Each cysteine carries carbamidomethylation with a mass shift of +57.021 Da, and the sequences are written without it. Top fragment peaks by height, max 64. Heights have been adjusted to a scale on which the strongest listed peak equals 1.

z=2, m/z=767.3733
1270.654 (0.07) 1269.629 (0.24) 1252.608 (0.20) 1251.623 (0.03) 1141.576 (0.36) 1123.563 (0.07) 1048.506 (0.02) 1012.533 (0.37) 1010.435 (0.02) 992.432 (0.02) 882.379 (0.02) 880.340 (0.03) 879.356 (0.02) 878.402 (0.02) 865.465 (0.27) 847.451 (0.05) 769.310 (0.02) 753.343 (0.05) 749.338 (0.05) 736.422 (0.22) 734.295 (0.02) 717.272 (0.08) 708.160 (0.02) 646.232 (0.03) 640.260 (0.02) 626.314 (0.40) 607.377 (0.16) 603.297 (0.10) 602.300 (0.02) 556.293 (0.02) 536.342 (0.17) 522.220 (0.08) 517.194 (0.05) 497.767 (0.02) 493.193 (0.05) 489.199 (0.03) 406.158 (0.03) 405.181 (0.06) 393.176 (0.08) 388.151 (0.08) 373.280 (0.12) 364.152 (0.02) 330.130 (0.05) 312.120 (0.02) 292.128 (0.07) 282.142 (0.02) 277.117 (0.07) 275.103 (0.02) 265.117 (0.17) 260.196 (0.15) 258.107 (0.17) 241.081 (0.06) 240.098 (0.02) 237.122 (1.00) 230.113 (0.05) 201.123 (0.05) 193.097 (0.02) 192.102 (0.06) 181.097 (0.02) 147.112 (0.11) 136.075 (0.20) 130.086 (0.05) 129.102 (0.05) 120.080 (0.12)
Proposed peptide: TYQEFEEAYILK
How sure: confident
Modified residues: none | Molecular formula: C72H104N14O23 | Monoisotopic mass: 1532.7399 Da | Matched intensity: 83% | Source protein: Growth hormone variant (GH2, P01242) | Species: Homo sapiens | Neutral mass: 1532.732 Da
Assignments: y(1)+ 147.112, y(2)+ 260.196, y(3)+ 373.280, y(4)+ 536.342, y(5)+ 607.377, y(6)+ 736.422, y(7)+ 865.465, y(8)+ 1012.533, y(9)+ 1141.576, y(10)+ 1269.629, b(2)+ 265.117, b(3)+ 393.176, b(4)+ 522.220, y(1)-H2O+ 129.102, y(1)-NH3+ 130.086, y(7)-H2O+ 847.451, y(8)-H2O++ 497.767, y(9)-H2O+ 1123.563, y(10)-H2O+ 1251.623, y(10)-NH3+ 1252.608, y(10)-H2O++ 626.314, a(2)+ 237.122, QE-CO internal 230.113, QE-H2O internal 240.098, QE internal 258.107, EF internal 277.117, YQ internal 292.128, EEA-H2O internal 312.120, EEA internal 330.130, EAY internal 364.152, EFE-H2O internal 388.151, EFE internal 406.158, EEAY internal 493.193, imm F 120.080, imm Y 136.075

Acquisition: Material from Homo sapiens was analysed. The method of fragmentation was HCD.